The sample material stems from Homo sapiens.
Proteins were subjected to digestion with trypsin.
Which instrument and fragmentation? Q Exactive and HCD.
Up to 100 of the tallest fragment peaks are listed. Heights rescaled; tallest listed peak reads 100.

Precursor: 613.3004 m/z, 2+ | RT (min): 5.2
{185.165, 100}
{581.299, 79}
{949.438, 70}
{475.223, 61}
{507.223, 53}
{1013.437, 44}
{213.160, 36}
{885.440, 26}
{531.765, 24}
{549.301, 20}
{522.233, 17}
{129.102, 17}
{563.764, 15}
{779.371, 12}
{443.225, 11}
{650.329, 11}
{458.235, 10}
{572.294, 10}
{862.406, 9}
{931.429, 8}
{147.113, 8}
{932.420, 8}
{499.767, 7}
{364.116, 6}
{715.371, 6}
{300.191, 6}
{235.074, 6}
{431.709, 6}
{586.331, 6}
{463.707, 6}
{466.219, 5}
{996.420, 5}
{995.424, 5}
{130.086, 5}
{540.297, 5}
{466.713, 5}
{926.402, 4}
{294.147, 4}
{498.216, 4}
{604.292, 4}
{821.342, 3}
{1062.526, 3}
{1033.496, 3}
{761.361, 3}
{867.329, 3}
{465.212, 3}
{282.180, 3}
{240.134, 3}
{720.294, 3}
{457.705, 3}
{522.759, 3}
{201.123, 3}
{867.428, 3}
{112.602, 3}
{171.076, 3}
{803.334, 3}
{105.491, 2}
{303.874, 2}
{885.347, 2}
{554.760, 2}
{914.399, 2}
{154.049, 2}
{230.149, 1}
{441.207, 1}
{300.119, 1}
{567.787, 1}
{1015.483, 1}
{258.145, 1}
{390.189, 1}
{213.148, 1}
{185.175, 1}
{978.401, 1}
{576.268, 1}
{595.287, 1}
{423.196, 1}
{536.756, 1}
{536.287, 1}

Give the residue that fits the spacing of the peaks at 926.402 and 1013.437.
The distance between the peaks is 87.035, which fits the residue mass of serine (S), 87.032.

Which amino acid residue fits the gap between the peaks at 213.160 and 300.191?
The match is serine (S): gap 87.031, residue mass 87.032.

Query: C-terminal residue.
It is lysine (K).

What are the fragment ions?
- 147.113: y1 +K
- 294.147: y2 +M(ox)
- 465.212: y4 +GN
- 522.233: y5 +G
- 650.329: y6 +K
- 779.371: y7 +E
- 390.189: y7^2
- 926.402: y8 +M(ox)
- 463.707: y8^2
- 1013.437: y9 +S
- 507.223: y9^2
- 563.764: y10^2 +I
- 213.160: b2 +VI
- 300.191: b3 +S
- 576.268: b5 +M(ox)E
- 129.102: y1-H2O
- 130.086: y1-NH3
- 230.149: y2-CH4SO
- 458.235: y5-CH4SO
- 586.331: y6-CH4SO
- 715.371: y7-CH4SO
- 761.361: y7-H2O
- 862.406: y8-CH4SO
- 431.709: y8-CH4SO^2
- 949.438: y9-CH4SO
- 995.424: y9-H2O
- 475.223: y9-CH4SO^2
- 498.216: y9-H2O^2
- 1062.526: y10-CH4SO
- 531.765: y10-CH4SO^2
- 554.760: y10-H2O^2
- 282.180: b3-H2O
- 1015.483: b10-CH4SO
- 185.165: a2
- 581.299: precursor-CH4SO^2
- 604.292: precursor-H2O^2
- 201.123: internal IS
- 235.074: internal SM(ox)
- 240.134: internal EK-H2O
- 258.145: internal EK
- 364.116: internal SM(ox)E
- 996.420: y9-H2O+i

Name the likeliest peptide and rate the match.
VISM(ox)EKGGNM(ox)K 99%

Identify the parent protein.
Creatine kinase S-type, mitochondrial (CKMT2, P17540), residues 271 to 281 (shared; other genes: 2).

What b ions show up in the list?
b2, b3 and b5.